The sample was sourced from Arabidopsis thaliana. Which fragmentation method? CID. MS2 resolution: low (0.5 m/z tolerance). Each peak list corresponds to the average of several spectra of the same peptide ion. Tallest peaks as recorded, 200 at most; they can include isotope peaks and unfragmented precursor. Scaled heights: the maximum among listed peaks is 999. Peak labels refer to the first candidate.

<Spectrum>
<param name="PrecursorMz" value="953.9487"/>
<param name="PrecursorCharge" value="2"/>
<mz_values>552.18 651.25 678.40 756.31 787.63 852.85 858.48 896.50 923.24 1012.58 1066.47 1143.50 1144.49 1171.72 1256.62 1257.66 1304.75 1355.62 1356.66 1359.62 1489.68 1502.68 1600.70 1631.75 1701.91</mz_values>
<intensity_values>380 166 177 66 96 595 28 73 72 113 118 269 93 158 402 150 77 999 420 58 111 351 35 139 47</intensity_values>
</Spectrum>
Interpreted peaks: y4 = 552.18, y5 = 651.25, y9 = 1066.47, y12 = 1489.68, b3 = 678.40, b6 = 1012.58, b7 = 1143.50, b8 = 1256.62, b9 = 1355.62, b10 = 1502.68, b11 = 1631.75, b7 M+1 = 1144.49, b8 M+1 = 1257.66, b9 M+1 = 1356.66
Plausible peptides:
  (+304.21)-LMEYGNMLVM(+15.99)EQE: 99%
Monoisotopic mass: 1905.8829 Da | Species: Arabidopsis thaliana | Order not shown by the fragments: M2-E3, G5-N6, Q12-E13